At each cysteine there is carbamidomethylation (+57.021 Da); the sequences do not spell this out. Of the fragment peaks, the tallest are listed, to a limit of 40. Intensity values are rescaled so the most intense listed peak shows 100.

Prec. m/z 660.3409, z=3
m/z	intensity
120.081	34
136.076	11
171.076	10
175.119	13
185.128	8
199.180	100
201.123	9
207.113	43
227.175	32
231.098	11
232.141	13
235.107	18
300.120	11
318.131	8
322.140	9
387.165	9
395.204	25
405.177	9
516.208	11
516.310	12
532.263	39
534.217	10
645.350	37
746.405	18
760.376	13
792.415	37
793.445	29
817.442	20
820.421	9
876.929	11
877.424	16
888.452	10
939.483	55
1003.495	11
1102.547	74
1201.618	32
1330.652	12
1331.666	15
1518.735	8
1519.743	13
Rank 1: IISFSTEVYFFLHYGR
Match confidence: near certain
Mods: none
Formula: C97H135N21O24
Calculated mass: 1977.9989 Da
Mass error: +1.0 ppm
Protein: Acid phosphatase type 7 (ACP7, Q6ZNF0)
Position in protein: 239-254
Residues whose order the peaks leave open: S3-F4, S5-T6
Fragment annotation: 175.119 (y1) | 232.141 (y2) | 395.204 (y3) | 532.263 (y4) | 645.350 (y5) | 792.415 (y6) | 939.483 (y7) | 1102.547 (y8) | 1201.618 (y9) | 1330.652 (y10) | 1518.735 (y12) | 876.929 (y14(2+)) | 227.175 (b2) | 199.180 (a2) | 201.123 (internal IS) | 207.113 (internal SF-CO) | 231.098 (internal TE) | 235.107 (internal SF) | 300.120 (internal STE-H2O) | 318.131 (internal STE) | 322.140 (internal SFS) | 120.081 (imm(F)) | 136.076 (imm(Y)) | 877.424 (y14(2+) iso1) | 1331.666 (y10 iso1) | 1519.743 (y12 iso1)

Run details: The biological material was derived from Homo sapiens. Fragmentation mode: HCD.